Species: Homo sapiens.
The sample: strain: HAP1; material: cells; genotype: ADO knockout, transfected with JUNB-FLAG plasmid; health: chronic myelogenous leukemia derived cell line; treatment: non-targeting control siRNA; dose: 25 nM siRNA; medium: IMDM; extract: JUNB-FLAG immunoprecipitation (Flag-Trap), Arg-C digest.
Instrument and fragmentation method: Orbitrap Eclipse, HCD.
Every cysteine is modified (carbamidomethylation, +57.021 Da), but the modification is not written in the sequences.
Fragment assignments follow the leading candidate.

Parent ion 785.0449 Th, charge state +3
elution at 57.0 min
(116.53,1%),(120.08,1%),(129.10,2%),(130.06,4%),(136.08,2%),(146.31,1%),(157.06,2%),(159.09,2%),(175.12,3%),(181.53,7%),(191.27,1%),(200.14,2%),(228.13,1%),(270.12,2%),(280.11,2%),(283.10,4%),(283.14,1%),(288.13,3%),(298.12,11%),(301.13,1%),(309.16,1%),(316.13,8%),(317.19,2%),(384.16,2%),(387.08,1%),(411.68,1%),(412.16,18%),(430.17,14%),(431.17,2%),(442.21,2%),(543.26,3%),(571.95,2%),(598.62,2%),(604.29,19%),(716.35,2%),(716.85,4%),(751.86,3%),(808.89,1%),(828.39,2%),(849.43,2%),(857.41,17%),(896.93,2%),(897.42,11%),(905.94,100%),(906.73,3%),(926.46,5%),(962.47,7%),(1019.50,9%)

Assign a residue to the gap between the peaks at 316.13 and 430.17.
That is a gap of 114.04, so it matches asparagine (N) (residue mass 114.04).

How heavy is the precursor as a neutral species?
2352.113 Da = 3 × (m/z − 1.00728).

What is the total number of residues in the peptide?
A total of 20 residues.

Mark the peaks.
mz,ion
175.12,y1
317.19,y3
716.35,y12(2+)
751.86,y13(2+)
808.89,y14(2+)
857.41,y15(2+)
905.94,y16(2+)
962.47,y17(2+)
316.13,b2
430.17,b3
543.26,b4
1019.50,b9
896.93,y16-18(2+)
897.42,y16-17(2+)
298.12,b2-18
412.16,b3-18
288.13,a2
200.14,internal NL-28
228.13,internal NL
283.14,internal PNA
301.13,internal WN
309.16,internal PPN
159.09,Imm-W

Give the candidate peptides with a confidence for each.
EWNLPPNAPACMERQLEAAR
Est. probability: 0.99
Runners-up: none found